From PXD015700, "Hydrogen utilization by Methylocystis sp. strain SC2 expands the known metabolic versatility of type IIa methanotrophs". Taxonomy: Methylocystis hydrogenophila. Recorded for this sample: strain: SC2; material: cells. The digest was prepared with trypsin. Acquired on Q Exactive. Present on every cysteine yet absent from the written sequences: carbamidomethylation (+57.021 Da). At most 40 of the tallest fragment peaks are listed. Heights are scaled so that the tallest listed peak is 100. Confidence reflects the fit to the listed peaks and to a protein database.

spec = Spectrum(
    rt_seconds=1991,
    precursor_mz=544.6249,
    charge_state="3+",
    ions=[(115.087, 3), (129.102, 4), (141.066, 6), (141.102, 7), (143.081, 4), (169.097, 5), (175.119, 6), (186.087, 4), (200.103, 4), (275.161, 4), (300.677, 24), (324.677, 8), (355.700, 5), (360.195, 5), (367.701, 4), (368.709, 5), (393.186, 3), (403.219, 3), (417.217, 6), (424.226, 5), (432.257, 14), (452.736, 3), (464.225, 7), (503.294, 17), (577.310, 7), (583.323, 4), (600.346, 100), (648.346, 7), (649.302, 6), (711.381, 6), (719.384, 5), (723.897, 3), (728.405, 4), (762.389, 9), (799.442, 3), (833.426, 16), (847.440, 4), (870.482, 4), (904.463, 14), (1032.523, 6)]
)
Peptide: GGAPTGHAIAAQPAGSIR
Assignment confidence: very strong
Competing matches: none found
Mods: none
Formula: C69H114N24O22
Calculated monoisotopic mass: 1630.8540 Da
Error: -0.7 ppm
Explained intensity: 83%
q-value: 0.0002
What each peak is: 175.12 = y1, 432.26 = y4, 503.29 = y5, 600.35 = y6, 300.68 = y6++, 728.41 = y7, 799.44 = y8, 870.48 = y9, 723.90 = y15++, 186.09 = b3, 649.30 = b8, 762.39 = b9, 833.43 = b10, 417.22 = b10++, 904.46 = b11, 452.74 = b11++, 1032.52 = b12, 583.32 = y6-NH3, 711.38 = y7-NH3, 355.70 = y7-H2O++, 115.09 = int AA-CO, 141.10 = int AP-CO, 143.08 = int AA, 169.10 = int AP, 200.10 = int AQ, 393.19 = int PTGH, 464.23 = int PTGHA, 577.31 = int PTGHAI